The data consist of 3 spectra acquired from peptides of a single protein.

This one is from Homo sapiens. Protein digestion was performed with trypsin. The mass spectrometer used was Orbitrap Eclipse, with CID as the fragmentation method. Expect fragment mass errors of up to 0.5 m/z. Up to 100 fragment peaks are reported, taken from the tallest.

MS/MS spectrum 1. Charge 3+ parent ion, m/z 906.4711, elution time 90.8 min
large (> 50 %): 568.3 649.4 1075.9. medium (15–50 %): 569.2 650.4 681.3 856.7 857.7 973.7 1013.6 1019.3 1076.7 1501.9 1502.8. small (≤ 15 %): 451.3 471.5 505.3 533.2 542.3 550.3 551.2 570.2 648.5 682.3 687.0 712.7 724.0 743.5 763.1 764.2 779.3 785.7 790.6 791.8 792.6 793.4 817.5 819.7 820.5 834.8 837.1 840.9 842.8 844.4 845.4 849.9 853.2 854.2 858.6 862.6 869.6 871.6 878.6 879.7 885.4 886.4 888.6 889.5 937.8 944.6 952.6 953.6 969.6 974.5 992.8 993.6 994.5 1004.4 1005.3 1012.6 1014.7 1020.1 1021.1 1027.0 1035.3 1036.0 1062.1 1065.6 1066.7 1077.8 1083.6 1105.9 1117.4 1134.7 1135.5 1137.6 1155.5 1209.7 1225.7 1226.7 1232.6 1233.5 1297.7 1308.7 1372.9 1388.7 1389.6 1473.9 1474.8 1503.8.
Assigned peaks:
568.3: y5
681.3: y6
844.4: y7
1004.4: y8
1232.6: y10
853.2: y14²⁺
1035.3: y18²⁺
649.4: b4
1013.6: b8
1209.7: b10
1019.3: b16²⁺
1075.9: b17²⁺
551.2: y5-NH3
791.8: b13-H2O²⁺
451.3: a2
937.8: b15²⁺ or y16²⁺
569.2: y5+i
650.4: b4+i
682.3: y6+i
845.4: y7+i
1005.3: y8+i
1014.7: b8+i
1233.5: y10+i
Shortlist:
- [TMTpro]-SSAVPPGLPVYLDLC[Carbamidomethyl]YIPNHSN | 99%

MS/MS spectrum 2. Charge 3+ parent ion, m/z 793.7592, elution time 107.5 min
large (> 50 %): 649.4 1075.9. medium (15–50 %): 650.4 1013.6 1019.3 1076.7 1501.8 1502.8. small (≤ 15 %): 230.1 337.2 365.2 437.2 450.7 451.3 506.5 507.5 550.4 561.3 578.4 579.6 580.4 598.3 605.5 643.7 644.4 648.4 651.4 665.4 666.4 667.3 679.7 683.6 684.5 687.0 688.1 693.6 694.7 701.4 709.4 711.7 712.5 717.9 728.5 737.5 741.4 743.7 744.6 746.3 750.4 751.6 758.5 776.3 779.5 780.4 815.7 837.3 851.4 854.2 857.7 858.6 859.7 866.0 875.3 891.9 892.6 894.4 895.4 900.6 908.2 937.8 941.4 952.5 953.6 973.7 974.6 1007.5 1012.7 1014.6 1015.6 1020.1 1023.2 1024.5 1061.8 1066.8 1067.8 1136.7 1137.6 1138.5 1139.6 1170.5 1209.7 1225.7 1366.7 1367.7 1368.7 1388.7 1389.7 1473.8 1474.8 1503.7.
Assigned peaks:
230.1: y2
666.4: y5
779.5: y6
894.4: y7
1007.5: y8
1170.5: y9
1366.7: y11
550.4: b3
649.4: b4
1013.6: b8
507.5: b8²⁺
1209.7: b10
605.5: b10²⁺
687.0: b11²⁺
743.7: b12²⁺
857.7: b14²⁺
1019.3: b16²⁺
1075.9: b17²⁺
451.3: a2
650.4: b4+i
667.3: y5+i
895.4: y7+i
1014.6: b8+i
1367.7: y11+i
Shortlist:
- [TMTpro]-SSAVPPGLPVYLDLC[Carbamidomethyl]YIPN | 99%

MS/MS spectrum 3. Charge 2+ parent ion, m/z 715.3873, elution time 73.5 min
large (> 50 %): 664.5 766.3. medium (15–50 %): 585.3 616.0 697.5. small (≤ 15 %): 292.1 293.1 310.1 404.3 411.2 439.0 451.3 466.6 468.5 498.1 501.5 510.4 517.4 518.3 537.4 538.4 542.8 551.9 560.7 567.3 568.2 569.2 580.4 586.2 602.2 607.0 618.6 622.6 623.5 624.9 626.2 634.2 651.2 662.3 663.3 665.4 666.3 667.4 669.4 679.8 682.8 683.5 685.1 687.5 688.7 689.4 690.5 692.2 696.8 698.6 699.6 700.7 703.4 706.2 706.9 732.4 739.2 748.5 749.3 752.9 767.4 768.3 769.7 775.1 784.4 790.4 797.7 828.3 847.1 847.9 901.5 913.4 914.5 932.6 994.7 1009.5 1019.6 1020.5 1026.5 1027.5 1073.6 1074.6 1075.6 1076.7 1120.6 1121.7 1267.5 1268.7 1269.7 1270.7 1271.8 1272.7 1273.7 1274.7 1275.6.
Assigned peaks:
310.1: y2
411.2: y3
766.3: y7
913.4: y8
1026.5: y9
404.3: b1
517.4: b2
664.5: b3
932.6: b6
1019.6: b7
1120.6: b8
293.1: y2-NH3
749.3: y7-NH3
706.2: precursor-H2O²⁺
518.3: b2+i
665.4: b3+i
767.4: y7+i
1020.5: b7+i
1027.5: y9+i
1121.7: b8+i
Shortlist:
- [TMTpro]-VLFPGNSTQY | 99%

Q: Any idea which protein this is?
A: Microtubule-associated protein 1B (MAP1B, P46821).